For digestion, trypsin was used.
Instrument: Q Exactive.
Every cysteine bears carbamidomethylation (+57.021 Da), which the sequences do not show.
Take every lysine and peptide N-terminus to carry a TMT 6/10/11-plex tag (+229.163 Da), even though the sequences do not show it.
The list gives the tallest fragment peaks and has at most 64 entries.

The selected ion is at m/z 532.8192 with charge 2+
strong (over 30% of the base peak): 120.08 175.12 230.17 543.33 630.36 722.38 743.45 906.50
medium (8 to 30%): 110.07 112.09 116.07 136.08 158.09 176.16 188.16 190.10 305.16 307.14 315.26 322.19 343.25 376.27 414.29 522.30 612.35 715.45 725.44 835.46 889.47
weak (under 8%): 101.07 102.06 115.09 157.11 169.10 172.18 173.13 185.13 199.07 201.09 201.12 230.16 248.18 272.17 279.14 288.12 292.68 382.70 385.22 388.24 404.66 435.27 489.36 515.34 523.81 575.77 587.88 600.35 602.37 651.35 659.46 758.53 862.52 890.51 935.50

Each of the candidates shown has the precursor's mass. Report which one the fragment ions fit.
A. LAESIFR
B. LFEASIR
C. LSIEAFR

A
Matched b and y ions per candidate: 12 for A, 4 for B and 6 for C.

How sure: 99%
Marked peaks: 175.12 is y(1); 322.19 is y(2); 435.27 is y(3); 522.30 is y(4); 651.35 is y(5); 722.38 is y(6); 343.25 is b(1); 414.29 is b(2); 543.33 is b(3); 630.36 is b(4); 743.45 is b(5); 890.51 is b(6); 157.11 is y(1)-H2O; 158.09 is y(1)-NH3; 305.16 is y(2)-NH3; 612.35 is b(4)-H2O; 725.44 is b(5)-H2O; 315.26 is a(1); 515.34 is a(3); 602.37 is a(4); 715.45 is a(5); 862.52 is a(6); 523.81 is precursor-H2O²⁺; 173.13 is int SI-CO; 201.09 is int AE; 201.12 is int SI; 288.12 is int AES; 102.06 is imm(E); 112.09 is imm(R-NH3); 120.08 is imm(F); 230.17 is tag ion